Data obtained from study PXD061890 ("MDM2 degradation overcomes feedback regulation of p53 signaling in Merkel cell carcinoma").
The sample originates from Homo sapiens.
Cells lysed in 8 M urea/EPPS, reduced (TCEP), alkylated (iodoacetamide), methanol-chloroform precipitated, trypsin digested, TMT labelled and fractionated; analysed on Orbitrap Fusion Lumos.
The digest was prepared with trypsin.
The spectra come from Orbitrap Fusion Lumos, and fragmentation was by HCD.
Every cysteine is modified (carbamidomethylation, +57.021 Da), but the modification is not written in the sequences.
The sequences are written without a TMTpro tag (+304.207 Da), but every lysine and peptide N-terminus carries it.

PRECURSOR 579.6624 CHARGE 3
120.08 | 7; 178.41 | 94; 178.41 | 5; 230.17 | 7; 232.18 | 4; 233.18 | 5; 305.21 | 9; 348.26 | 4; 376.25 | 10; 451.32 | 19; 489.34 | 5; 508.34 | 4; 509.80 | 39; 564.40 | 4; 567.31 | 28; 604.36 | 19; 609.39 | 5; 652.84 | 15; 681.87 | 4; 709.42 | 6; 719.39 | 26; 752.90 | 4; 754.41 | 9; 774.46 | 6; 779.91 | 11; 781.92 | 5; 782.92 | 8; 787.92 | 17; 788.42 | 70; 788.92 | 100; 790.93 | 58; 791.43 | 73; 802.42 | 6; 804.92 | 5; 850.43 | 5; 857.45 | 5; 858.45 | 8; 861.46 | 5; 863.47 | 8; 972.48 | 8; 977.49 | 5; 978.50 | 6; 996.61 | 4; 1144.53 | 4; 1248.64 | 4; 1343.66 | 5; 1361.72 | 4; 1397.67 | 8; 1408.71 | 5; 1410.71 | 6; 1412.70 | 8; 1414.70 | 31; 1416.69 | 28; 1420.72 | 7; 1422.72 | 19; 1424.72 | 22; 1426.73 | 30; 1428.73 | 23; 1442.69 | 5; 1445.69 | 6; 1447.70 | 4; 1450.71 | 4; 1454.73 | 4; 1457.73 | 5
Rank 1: unassigned